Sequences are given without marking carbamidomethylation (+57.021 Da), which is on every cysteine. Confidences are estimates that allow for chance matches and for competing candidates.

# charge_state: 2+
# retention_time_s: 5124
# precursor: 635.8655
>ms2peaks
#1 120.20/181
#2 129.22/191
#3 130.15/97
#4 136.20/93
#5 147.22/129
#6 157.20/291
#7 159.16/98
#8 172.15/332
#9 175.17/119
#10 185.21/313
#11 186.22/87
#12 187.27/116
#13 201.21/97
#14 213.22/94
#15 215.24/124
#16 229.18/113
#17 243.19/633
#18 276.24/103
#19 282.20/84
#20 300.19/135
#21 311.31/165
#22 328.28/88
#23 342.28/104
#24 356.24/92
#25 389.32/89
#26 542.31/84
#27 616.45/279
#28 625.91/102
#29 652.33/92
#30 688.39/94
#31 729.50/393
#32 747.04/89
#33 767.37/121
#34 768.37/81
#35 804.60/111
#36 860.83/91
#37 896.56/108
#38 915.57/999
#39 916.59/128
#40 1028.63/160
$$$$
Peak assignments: 175.17 = y1, 276.24 = y2, 389.32 = y3, 616.45 = y5, 729.50 = y6, 915.57 = y7, 1028.63 = y8, 172.15 = b2, 243.19 = b3, 356.24 = b4, 542.31 = b5, 157.20 = y1-H2O, 215.24 = a3, 328.28 = a4, 159.16 = immonium W, 916.59 = y7 isotope
Putative IDs:
- GNAIWLNLITR (confidence 0.99)
PTMs: none
Precursor mass error: -2.3 ppm
Intensity explained: 58%
Bond coverage: 8 of 10
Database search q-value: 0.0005
Measured neutral mass: 1269.716 Da

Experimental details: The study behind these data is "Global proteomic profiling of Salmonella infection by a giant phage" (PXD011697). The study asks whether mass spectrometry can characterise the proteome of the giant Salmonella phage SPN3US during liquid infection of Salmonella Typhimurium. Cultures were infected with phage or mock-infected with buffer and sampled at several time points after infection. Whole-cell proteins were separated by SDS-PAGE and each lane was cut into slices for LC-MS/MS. Sample conditions: organism: Salmonella enterica serovar Typhimurium; material: cells; medium: M9CA medium with glucose. The sample was digested using trypsin. The peptides were measured on Orbitrap Fusion Lumos. Fragment m/z values are accurate only to about 0.5.